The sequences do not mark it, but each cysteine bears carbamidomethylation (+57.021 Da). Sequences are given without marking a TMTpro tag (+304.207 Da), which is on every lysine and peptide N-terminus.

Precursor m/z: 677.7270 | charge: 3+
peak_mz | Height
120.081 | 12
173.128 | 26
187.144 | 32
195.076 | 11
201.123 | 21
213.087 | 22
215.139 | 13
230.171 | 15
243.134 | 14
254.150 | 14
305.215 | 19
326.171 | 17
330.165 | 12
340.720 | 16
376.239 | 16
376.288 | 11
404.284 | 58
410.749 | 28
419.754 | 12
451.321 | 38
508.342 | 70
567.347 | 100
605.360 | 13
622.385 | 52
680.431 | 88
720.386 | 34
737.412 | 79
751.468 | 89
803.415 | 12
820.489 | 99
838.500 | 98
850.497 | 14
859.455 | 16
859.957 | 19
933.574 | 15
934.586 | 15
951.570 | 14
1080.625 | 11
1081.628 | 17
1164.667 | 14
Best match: VYLASLETLDNGK [confident]
Chemical formula: C79[13C]14H153N17[15N]4O28 | Precursor error: +2.3 ppm | Matched intensity: 79% | Backbone bonds with an ion: 11 of 12 | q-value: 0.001 | Precursor neutral mass: 2030.159 Da
Assigned peaks: 173.128 int SL-CO | 187.144 int TL-CO | 201.123 int SL | 215.139 int TL | 243.134 int LE | 305.215 tag ion | 330.165 int SLE | 376.288 a1 | 404.284 b1 | 451.321 y1 | 508.342 y2 | 567.347 b2 | 605.360 y3-NH3 | 622.385 y3 | 680.431 b3 | 720.386 y4-NH3 | 737.412 y4 | 751.468 b4 | 820.489 b5-H2O | 838.500 b5 | 850.497 y5 | 933.574 b6-H2O | 1080.625 b7

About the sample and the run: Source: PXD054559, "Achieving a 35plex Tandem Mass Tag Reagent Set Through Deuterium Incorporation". Derived from Homo sapiens. Sample conditions: material: cells. Proteolysis: trypsin. Acquired with HCD fragmentation.